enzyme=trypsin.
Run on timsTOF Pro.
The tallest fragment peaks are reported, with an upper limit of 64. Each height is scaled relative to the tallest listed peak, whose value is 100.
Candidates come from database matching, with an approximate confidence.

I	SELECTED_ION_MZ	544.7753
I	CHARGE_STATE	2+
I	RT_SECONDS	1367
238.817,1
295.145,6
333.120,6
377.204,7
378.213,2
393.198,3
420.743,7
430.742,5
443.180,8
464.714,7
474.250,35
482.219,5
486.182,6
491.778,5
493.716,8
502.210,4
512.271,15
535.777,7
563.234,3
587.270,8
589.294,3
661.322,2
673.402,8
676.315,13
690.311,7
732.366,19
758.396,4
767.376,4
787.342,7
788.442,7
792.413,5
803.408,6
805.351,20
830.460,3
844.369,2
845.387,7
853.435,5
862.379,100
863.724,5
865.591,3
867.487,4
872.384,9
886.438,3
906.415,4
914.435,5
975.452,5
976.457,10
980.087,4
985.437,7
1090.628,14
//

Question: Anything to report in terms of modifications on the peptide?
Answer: Nope.

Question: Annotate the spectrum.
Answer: 377.204 is y3+ +ETK, 474.250 is y4+ +P, 589.294 is y5+ +D, 295.145 is y5++, 676.315 is y6+ +S, 805.351 is y7+ +E, 862.379 is y8+ +G, 975.452 is y9+ +L, 787.342 is y7-H2O+, 844.369 is y8-H2O+, 535.777 is prec-H2O++, 443.180 is internal-DPET

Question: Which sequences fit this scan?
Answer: LLGESDPETK (prob. 99%)

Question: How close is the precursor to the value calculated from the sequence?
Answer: Calc. m/z 544.7771, error -3.4 ppm.

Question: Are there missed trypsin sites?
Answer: Missed cleavages: none.

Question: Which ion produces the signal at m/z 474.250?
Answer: The peak at m/z 474.250 is assigned to y4+, which represents the last 4 residues (PETK), charge 1+.

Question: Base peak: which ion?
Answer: Peak at m/z 862.379, assigned y8+: the last 8 residues (GESDPETK), charge 1+.